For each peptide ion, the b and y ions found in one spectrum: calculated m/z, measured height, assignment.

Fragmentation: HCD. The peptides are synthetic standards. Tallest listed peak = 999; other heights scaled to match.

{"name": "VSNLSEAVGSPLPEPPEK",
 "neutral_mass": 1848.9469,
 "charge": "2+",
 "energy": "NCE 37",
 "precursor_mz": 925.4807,
 "moz": [147.113,187.108,276.155,301.151,373.208,414.235,470.261,501.267,599.304,630.309,696.356,701.346,800.415,809.440,857.436,906.493,993.525,1050.547,1149.615,1220.652,1349.695,1436.727],
 "intensity": [19,24,17,94,151,28,999,10,11,7,210,21,4,21,5,76,26,85,31,25,10,17],
 "ann": ["y1","b2","y2","b3","y3","b4","y4","b5","y5","b6","y6","b7","b8","y7","b9","y8","y9","y10","y11","y12","y13","y14"]}

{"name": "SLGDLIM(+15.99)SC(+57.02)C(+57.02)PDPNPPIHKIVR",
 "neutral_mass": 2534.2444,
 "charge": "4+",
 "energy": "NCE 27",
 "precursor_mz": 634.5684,
 "moz": [175.119,201.123,258.145,274.187,326.716,373.172,387.271,390.908,431.785,461.602,480.311,486.256,514.945,515.366,537.333,568.289,585.859,597.299,599.340,643.372,646.311,652.425,684.006,691.899,721.701,746.375,771.914,779.050,833.407,851.929,862.562,895.445,959.615,968.963,993.438,1153.469,1170.711],
 "intensity": [39,215,30,11,12,70,18,132,22,145,516,96,92,22,38,51,999,26,144,111,82,23,50,987,17,88,259,50,39,72,40,156,146,75,45,28,36],
 "ann": ["y1","b2","b3","y2","y5++","b4","y3","y10+++","y7++","y12+++","y8++","b5","y13+++","y4","y9++","y14+++","y10++","y15+++","b6","y11++","y16+++","y5","y17+++","y12++","y18+++","b7","y13++","y20+++","b8","y14++","y7","y15++","y8","y16++","b9","b10","y10"]}

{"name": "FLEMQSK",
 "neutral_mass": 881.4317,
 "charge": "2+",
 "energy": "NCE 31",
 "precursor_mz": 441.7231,
 "moz": [147.113,234.145,261.160,362.203,368.189,390.202,493.244,622.286,735.371],
 "intensity": [207,298,175,195,22,26,364,999,401],
 "ann": ["y1","y2","b2","y3","y6++","b3","y4","y5","y6"]}

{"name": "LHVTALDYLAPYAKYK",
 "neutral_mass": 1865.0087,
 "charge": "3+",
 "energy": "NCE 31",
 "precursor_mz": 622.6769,
 "moz": [147.113,251.150,310.176,336.689,350.219,375.711,385.216,420.734,438.271,451.266,457.243,477.276,509.308,513.785,522.303,635.388,672.372,708.382,750.414,758.906,769.424,808.440,840.461,913.478,953.545,1026.562,1097.599,1116.609,1231.636],
 "intensity": [20,289,65,11,131,44,468,113,82,37,79,10,135,10,99,115,172,11,678,14,999,65,479,702,124,106,63,48,34],
 "ann": ["y1","b2","y2","y5++","b3","b7++","y6++","y7++","y3","b4","b8++","y8++","y4","b9++","b5","b6","y5","y12++","b7","y13++","y6","y14++","y7","b8","y8","b9","b10","y9","y10"]}

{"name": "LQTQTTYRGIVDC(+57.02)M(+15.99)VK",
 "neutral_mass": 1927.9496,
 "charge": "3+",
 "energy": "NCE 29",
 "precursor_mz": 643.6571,
 "moz": [147.113,242.150,246.181,343.198,553.247,628.810,668.274,679.334,729.858,767.343,793.887,836.415,844.411,891.929,908.440],
 "intensity": [168,380,42,49,115,45,63,116,218,51,179,76,999,28,100],
 "ann": ["y1","b2","y2","b3","y4","y10++","y5","y11++","y12++","y6","y13++","b7","y14++","b15++","y15++"]}

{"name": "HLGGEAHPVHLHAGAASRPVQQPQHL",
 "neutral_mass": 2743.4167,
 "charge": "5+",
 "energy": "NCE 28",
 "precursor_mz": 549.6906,
 "moz": [132.102,251.150,269.161,351.670,429.223,449.730,452.902,471.909,487.264,495.588,518.260,532.950,565.273,574.802,616.331,630.844,643.331,681.705,694.873,702.332,730.392,751.058,751.070,798.921,855.463,898.453],
 "intensity": [74,742,591,423,316,132,221,69,81,96,839,341,627,249,296,83,122,999,597,237,603,279,279,187,105,174],
 "ann": ["y1","b2","y2","b7++","b12+++","b9++","b13+++","b14+++","y14+++","b15+++","b10++","y15+++","b6","b11++","y17+++","y11++","b12++","y19+++","y13++","b7","y14++","b22+++","y21+++","y15++","y16++","b9"]}

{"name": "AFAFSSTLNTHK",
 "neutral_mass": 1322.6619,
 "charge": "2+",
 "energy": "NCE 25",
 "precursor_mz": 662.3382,
 "moz": [147.113,219.113,284.172,290.150,385.219,400.717,437.218,444.233,499.262,517.767,524.250,553.285,589.285,611.282,612.346,626.820,713.394,800.426,887.458,1034.526,1040.505,1105.564,1177.564],
 "intensity": [57,756,75,702,66,25,82,86,124,366,49,644,10,12,120,177,170,417,999,644,11,568,41],
 "ann": ["y1","b2","y2","b3","y3","y7++","b4","y8++","y4","y9++","b5","y10++","b11++","b6","y5","y11++","y6","y7","y8","y9","b10","y10","b11"]}

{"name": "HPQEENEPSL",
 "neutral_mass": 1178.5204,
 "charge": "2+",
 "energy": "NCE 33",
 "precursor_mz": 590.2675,
 "moz": [110.071,132.102,219.134,235.119,316.187,432.678,492.220,621.263,688.315,735.306,817.357,864.348,1048.433],
 "intensity": [68,480,268,308,887,70,112,118,116,350,109,999,113],
 "ann": ["imm(H)","y1","y2","b2","y3","b7++","b4","b5","y6","b6","y7","b7","b9"]}